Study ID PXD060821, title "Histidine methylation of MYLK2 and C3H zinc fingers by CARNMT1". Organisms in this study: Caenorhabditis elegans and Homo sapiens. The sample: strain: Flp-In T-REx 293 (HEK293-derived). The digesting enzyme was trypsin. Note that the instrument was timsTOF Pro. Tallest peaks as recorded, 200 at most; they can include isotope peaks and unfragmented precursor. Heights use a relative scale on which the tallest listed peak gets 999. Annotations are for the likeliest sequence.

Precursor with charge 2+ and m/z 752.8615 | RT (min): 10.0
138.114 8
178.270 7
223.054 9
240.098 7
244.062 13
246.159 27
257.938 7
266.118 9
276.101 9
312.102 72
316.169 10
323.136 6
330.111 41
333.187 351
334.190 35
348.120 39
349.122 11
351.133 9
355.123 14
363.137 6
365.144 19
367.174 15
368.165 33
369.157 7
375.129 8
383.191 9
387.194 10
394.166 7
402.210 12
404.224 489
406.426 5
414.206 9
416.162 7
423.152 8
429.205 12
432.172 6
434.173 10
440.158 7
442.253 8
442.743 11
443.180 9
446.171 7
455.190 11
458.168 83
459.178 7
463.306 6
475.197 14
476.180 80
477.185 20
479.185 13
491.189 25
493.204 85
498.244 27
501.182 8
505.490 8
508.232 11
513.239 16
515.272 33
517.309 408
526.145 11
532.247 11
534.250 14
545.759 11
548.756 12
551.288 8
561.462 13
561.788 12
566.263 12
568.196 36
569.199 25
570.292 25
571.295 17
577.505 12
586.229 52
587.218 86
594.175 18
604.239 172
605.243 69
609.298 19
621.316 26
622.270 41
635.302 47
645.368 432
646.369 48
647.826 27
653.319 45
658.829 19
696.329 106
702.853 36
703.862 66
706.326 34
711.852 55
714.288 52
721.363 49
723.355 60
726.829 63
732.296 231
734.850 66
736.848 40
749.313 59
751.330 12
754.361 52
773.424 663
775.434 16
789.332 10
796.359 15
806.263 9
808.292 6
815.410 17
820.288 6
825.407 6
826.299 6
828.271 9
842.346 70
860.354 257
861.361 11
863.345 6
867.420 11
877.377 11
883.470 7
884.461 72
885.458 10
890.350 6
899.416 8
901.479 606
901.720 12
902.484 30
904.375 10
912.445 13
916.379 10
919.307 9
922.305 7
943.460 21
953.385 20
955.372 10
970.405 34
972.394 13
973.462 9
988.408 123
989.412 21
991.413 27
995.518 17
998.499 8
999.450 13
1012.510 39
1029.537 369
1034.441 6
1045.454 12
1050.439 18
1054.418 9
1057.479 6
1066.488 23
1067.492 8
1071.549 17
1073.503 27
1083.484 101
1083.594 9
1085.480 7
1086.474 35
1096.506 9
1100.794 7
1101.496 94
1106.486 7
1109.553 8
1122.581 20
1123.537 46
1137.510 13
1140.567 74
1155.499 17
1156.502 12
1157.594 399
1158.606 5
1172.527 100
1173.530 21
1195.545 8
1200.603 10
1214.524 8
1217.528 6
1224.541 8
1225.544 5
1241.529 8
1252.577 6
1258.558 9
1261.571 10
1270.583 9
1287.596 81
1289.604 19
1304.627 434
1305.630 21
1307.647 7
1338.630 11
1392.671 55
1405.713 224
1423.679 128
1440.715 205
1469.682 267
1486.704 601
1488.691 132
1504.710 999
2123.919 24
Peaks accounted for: y2 +AR (246.159), y3 +S (333.187), y4 +A (404.224), y5 +L (517.309), y6 +Q (645.368), y7 +Q (773.424), y8 +Q (901.479), y9 +Q (1029.537), y9(2+) (515.272), y10 +Q (1157.594), y11 +M(ox) (1304.627), y12(2+) +S (696.329), b3 +(ac)-ASM(ox) (348.120), b4 +Q (476.180), b5 +Q (604.239), b6 +Q (732.296), b7 +Q (860.354), b8 +Q (988.408), b9 +L (1101.496), b10 +A (1172.527), y4-17 (387.194), y8-18 (883.470), y8-17 (884.461), y9-17 (1012.510), y10-17 (1140.567), y10-18(2+) (570.292), y11-17 (1287.596), b3-18 (330.111), b4-18 (458.168), b5-18 (586.229), b5-17 (587.218), b6-18 (714.288), b7-64 (796.359), b7-18 (842.346), b8-18 (970.405), b9-18 (1083.484), b10-17 (1155.499), a9 (1073.503), p (1504.710), int(M(ox)Q) (276.101), int(SM(ox)QQ) (491.189), int(QQQQ) (513.239), y3 isotope (334.190), b3 isotope (349.122), b4 isotope (477.185), b5 isotope (605.243), y6 isotope (646.369), b7 isotope (861.361), y8-17 isotope (885.458), y8 isotope (902.484), b8 isotope (989.412), b10-17 isotope (1156.502), y10 isotope (1158.606), b10 isotope (1173.530), y11 isotope (1305.630)
Proposed sequence: (ac)-ASM(ox)QQQQQLASAR
ID confidence: 70%
Other possibilities: none in contention